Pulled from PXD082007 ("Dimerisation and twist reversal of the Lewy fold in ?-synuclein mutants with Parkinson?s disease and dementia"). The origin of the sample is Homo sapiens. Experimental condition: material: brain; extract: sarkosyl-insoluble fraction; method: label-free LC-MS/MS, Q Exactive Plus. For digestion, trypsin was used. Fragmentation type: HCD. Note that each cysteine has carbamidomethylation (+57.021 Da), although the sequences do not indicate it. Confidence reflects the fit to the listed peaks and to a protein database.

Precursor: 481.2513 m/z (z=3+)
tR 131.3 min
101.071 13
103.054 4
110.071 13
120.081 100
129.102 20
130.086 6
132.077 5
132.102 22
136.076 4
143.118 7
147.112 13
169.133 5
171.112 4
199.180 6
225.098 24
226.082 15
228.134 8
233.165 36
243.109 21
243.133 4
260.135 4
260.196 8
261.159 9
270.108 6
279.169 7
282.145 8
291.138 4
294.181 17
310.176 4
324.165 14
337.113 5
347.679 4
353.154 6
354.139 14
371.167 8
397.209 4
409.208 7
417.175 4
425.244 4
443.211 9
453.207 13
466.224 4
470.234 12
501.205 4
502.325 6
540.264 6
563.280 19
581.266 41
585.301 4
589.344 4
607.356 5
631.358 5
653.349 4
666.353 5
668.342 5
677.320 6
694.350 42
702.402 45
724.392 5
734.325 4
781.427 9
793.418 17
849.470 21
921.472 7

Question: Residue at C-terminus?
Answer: Leucine or isoleucine, symbol L/I.

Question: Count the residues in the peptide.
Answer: Number of residues: 12.

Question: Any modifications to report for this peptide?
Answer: No, none to report.

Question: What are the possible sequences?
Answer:
#1 SHVEQLVQNQFI (99%)

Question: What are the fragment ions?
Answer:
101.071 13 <Imm-Q>
103.054 4 <?>
110.071 13 <Imm-H>
120.081 100 <Imm-F>
129.102 20 <?>
130.086 6 <?>
132.077 5 <?>
132.102 22 <y1>
136.076 4 <?>
143.118 7 <?>
147.112 13 <?>
169.133 5 <?>
171.112 4 <?>
199.180 6 <?>
225.098 24 <b2>
226.082 15 <?>
228.134 8 <internal VQ>
233.165 36 <?>
243.109 21 <internal QN>
243.133 4 <?>
260.135 4 <?>
260.196 8 <?>
261.159 9 <y2-H2O>
270.108 6 <?>
279.169 7 <y2>
282.145 8 <?>
291.138 4 <b5^2+>
294.181 17 <?>
310.176 4 <?>
324.165 14 <b3>
337.113 5 <?>
347.679 4 <b6^2+>
353.154 6 <?>
354.139 14 <?>
371.167 8 <internal QNQ>
397.209 4 <b7^2+>
409.208 7 <?>
417.175 4 <?>
425.244 4 <?>
443.211 9 <?>
453.207 13 <b4>
466.224 4 <?>
470.234 12 <internal VQNQ>
501.205 4 <?>
502.325 6 <?>
540.264 6 <?>
563.280 19 <?>
581.266 41 <b5>
585.301 4 <?>
589.344 4 <?>
607.356 5 <?>
631.358 5 <?>
653.349 4 <?>
666.353 5 <a6>
668.342 5 <?>
677.320 6 <b6-NH3>
694.350 42 <b6>
702.402 45 <?>
724.392 5 <?>
734.325 4 <?>
781.427 9 <?>
793.418 17 <b7>
849.470 21 <?>
921.472 7 <b8>

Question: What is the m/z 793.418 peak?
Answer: The peak at m/z 793.418 belongs to b7, i.e. the first 7 residues (SHVEQLV), charge 1+.